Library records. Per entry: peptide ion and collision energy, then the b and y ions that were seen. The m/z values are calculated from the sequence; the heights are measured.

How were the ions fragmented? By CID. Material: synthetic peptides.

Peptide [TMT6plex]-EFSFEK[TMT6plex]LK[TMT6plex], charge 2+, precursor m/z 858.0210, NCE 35
678.92, 1000 y7 2+
1356.83, 430 y7
376.28, 410 y1
1209.76, 410 y6
869.42, 390 b5
846.62, 380 y3
359.21, 370 b1
670.39, 360 b7 2+
1226.68, 330 b6
1339.77, 320 b7
975.66, 300 y4
613.84, 280 b6 2+
489.36, 270 y2
1122.73, 270 y5
506.28, 250 b2
593.31, 240 b3
740.38, 180 b4
605.38, 140 y6 2+
561.87, 70 y5 2+
488.33, 60 y4 2+

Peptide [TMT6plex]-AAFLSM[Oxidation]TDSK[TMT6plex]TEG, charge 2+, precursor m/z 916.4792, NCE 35
750.42, 1000 y5
878.96, 500 b12 2+
1082.54, 425 b8
519.31, 325 b3
632.40, 325 b4
763.92, 250 b10 2+
814.44, 225 b11 2+
719.43, 200 b5
372.24, 175 b2
1200.56, 175 y9
865.45, 150 y6
966.49, 150 y7
301.21, 125 b1
866.46, 125 b6
967.51, 100 b7
1313.65, 100 y10
663.39, 75 y4
1113.53, 50 y8
1460.71, 50 y11
1531.75, 50 y12

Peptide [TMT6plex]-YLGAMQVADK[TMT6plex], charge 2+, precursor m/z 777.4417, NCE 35
1178.61, 1000 b9
376.28, 950 y1
1048.57, 460 y8
562.34, 390 y3
393.23, 360 b1
1161.65, 350 y9
992.54, 320 b7
893.48, 300 b6
634.38, 280 b4
506.32, 260 b2
920.51, 240 y6
563.34, 220 b3
661.41, 210 y4
765.42, 200 b5
491.30, 190 y2
1063.58, 180 b8
991.54, 150 y7
789.47, 100 y5
581.33, 40 y9 2+

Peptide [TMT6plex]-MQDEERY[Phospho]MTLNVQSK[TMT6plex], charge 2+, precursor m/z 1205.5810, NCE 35
604.30, 1000 b3
1017.95, 870 b14 2+
804.48, 600 y5
1018.48, 390 b6
862.38, 330 b5
1149.65, 330 y8
1606.68, 300 b10
917.56, 280 y6
733.34, 250 b4
591.37, 220 y3
1806.87, 200 y12
463.31, 190 y2
690.43, 170 y4
1392.55, 170 b8
1819.80, 160 b12
1548.78, 150 y10
376.28, 140 y1
903.94, 130 y12 2+
860.87, 120 b11 2+
489.27, 100 b2
1493.60, 100 b9
1947.85, 100 b13
1720.73, 90 b11
961.45, 70 y13 2+
974.43, 70 b13 2+
839.42, 50 y11 2+
803.85, 40 b10 2+
1261.51, 40 b7
1677.82, 40 y11
1921.89, 40 y13
1025.48, 30 y14 2+
361.21, 20 b1
747.30, 20 b9 2+
509.81, 10 y7 2+
575.33, 10 y8 2+

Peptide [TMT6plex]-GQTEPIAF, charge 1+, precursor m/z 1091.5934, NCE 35
645.34, 1000 b4
926.51, 730 b7
855.48, 520 b6
516.30, 130 b3
742.39, 120 b5
415.25, 110 b2
447.26, 20 y4

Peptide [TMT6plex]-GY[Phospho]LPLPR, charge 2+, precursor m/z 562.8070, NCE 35
853.44, 1000 b5
272.17, 650 y2
175.12, 50 y1
643.31, 40 b3
482.31, 20 y4
530.22, 20 b2
740.36, 20 b4
950.49, 10 b6

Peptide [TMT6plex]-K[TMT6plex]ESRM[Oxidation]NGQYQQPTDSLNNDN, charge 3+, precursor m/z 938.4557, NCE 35
912.97, 1000 b11 2+
1069.54, 560 b14 2+
848.95, 310 b10 2+
989.42, 230 y9
1169.60, 180 b16 2+
784.92, 90 b9 2+
1226.62, 90 b17 2+
703.38, 80 b8 2+
1113.05, 80 b15 2+
676.29, 50 y6
1012.03, 50 b13 2+
358.74, 30 b2 2+
587.43, 30 b1
716.47, 30 b2
1283.64, 30 b18 2+
476.17, 20 y4
589.26, 20 y5
610.84, 20 b6 2+
803.50, 20 b3
892.36, 20 y8
961.50, 20 b12 2+
1113.97, 20 y19 2+
1117.48, 20 y10
1245.53, 20 y11
791.32, 10 y7
1341.15, 10 b19 2+
1593.68, 10 y14